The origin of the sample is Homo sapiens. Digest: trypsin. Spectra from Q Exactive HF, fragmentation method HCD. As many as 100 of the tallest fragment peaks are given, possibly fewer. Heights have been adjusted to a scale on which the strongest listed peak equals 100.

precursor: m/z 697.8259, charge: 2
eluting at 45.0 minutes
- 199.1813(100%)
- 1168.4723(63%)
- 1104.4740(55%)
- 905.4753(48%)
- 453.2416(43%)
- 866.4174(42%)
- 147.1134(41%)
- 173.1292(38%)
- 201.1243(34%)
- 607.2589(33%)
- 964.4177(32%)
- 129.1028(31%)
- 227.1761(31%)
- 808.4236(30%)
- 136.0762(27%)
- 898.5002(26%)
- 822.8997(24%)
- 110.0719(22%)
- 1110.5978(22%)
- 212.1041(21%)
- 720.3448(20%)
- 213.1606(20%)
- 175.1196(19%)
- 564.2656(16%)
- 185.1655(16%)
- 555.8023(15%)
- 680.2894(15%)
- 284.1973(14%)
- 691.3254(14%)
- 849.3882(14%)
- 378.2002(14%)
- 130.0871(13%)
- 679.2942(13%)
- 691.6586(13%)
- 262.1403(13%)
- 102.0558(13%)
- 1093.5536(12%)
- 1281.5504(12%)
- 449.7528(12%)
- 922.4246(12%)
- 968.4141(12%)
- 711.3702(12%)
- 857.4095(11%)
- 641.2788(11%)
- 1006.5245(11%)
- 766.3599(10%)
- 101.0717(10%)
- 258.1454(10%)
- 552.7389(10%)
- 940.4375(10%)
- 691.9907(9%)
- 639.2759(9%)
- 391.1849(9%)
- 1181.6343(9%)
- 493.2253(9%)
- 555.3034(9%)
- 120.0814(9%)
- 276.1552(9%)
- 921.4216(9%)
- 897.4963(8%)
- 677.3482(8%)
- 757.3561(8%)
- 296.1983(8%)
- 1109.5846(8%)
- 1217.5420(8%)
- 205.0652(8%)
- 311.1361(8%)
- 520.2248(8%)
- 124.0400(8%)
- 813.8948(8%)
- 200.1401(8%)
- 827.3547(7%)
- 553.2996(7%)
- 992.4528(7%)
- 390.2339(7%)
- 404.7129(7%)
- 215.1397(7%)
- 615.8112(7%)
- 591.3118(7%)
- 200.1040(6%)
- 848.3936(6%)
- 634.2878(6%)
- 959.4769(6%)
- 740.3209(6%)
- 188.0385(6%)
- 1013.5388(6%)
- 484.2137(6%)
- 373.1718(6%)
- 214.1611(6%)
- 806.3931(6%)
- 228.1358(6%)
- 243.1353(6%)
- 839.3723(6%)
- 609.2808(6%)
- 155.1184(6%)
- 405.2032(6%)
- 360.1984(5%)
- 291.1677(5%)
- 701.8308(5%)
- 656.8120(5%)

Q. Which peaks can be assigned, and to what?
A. y1 +K = 147.1134 | y2 +D = 262.1403 | y3 +E = 391.1849 | y4 +E = 520.2248 | y5 +S = 607.2589 | y6 +L = 720.3448 | y7 +E = 849.3882 | y8 +D = 964.4177 | y10 +GM(+15.99) = 1168.4723 | y11 +L = 1281.5504 | y11^2 = 641.2788 | b2 +IL = 227.1761 | b3 +G = 284.1973 | y1-H2O = 129.1028 | y1-NH3 = 130.0871 | y3-H2O = 373.1718 | y10-CH4SO = 1104.4740 | y11-CH4SO^2 = 609.2808 | b8-H2O = 857.4095 | a2 = 199.1813 | immonium E = 102.0558

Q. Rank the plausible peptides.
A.
1. ILGM(+15.99)DELSEEDK [99%]